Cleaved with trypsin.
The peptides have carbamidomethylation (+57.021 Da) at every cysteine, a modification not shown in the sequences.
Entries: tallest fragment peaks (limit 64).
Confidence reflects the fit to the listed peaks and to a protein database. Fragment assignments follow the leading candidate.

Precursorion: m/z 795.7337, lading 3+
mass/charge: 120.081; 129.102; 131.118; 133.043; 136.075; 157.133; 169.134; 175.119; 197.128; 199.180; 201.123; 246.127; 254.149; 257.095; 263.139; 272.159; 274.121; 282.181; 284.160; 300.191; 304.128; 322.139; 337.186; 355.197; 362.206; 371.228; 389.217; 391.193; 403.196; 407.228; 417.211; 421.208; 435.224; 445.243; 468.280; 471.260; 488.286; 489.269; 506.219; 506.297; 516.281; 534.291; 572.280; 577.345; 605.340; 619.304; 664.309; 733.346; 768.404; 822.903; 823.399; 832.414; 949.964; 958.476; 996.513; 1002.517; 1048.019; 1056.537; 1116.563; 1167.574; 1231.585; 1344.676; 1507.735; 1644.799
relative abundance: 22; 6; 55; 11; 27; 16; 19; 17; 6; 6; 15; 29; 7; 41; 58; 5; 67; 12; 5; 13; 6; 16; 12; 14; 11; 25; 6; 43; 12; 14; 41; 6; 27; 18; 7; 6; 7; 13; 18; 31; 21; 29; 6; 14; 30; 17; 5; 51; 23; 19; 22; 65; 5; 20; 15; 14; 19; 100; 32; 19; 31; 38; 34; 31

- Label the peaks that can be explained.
  immonium C(cam) at 133.04, immonium Y at 136.08, int PV-28 at 169.13, y1 at 175.12, int PV at 197.13, a2 at 246.13, int SAL-18 at 254.15, int SAL at 272.16, b2 at 274.12, int PVS at 284.16, int PVSA at 355.20, int VSAL at 371.23, y3 at 391.19, int PVSAL at 468.28, y4 at 506.22, int PVSALH at 605.34, y5 at 619.30, y6 at 733.35, y14^2+ at 822.90, y14^2+ 13C at 823.40, y7 at 832.41, y17-17^2+ at 949.96, y17^2+ at 958.48, y9 at 1002.52, y19-17^2+ at 1048.02, y19^2+ at 1056.54, y10 at 1116.56, y11 at 1231.59, y12 at 1344.68, y13 at 1507.74, y14 at 1644.80

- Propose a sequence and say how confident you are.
  1. ICPVSALHYLDNGIVNIDSER: 0.99

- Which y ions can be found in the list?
  y1, y3, y4, y5, y6, y7, y9, y10, y11, y12, y13, y14, y17 and y19.